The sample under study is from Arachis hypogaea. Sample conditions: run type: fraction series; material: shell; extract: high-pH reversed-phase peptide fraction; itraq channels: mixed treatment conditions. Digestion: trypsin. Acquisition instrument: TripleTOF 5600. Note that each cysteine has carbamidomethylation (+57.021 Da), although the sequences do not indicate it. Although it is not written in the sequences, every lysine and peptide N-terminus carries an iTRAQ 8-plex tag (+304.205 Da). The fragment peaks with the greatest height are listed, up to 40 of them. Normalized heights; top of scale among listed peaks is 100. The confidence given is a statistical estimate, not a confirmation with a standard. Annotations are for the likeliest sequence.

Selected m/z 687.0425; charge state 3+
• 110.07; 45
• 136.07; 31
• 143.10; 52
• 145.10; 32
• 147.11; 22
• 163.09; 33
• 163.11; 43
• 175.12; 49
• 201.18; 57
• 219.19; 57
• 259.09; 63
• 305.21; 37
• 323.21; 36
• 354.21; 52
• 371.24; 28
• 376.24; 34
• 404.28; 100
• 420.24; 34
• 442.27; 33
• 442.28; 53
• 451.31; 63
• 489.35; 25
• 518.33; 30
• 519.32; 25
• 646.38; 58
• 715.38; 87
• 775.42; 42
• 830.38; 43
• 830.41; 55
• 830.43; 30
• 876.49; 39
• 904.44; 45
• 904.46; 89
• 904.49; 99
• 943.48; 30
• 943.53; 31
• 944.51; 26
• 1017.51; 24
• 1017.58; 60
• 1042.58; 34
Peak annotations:
y1: 175.12
y3: 371.24
y4: 442.28
y7: 715.38
y8: 830.41
y9: 943.48
b1: 404.28
b2: 518.33
b3: 646.38
b4: 775.42
b5: 904.46
y3-17: 354.21
Peptide candidates:
* VNQEEIVLDGSEAPVR [secure, 99%]
Mods: only the fixed ones
Elemental formula: C81[13C]7H147N24[15N]O31
Precursor mass error: +7.6 ppm
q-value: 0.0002
Neutral mass: 2058.106 Da
Order taken from the database: I6-V7, G10-E12, P14-V15